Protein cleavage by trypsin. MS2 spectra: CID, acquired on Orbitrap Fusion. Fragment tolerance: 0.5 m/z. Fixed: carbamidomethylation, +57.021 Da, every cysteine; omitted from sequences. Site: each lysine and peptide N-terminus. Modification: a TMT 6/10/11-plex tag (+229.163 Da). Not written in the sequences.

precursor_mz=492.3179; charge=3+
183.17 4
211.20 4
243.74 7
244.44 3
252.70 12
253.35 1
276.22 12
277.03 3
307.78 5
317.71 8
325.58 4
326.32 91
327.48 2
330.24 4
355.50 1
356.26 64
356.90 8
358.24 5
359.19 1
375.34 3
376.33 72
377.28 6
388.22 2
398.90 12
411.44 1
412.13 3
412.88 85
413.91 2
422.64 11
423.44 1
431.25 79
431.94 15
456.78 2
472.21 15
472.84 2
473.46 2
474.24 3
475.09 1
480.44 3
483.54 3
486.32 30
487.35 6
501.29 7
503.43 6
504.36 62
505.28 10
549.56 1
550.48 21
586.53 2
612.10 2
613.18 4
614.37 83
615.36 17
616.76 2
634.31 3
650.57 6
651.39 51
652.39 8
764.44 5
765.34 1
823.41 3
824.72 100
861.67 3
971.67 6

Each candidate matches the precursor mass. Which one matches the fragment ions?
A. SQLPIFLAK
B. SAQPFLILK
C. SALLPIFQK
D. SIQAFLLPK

The answer is C, SALLPIFQK. Count the b and y ions that match: 1 for A, 6 for B, 14 for C and 4 for D.

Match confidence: firm
Assignments:
* 326.32 = y3 2+
* 412.88 = b6 2+
* 614.37 = b4
* 431.25 = y5 2+
* 376.33 = y1
* 356.26 = b5 2+
* 504.36 = y2
* 651.39 = y3
* 550.48 = b8 2+
* 615.36 = b4 isotope
* 252.70 = y2 2+
* 505.28 = y2 isotope
* 652.39 = y3 isotope
* 501.29 = b3
* 971.67 = b7
* 377.28 = y1 isotope
* 764.44 = y4
* 358.24 = y1-H2O
* 307.78 = b4 2+
* 861.67 = y5
* 388.22 = b2
* 765.34 = y4 isotope
* 359.19 = y1-H2O isotope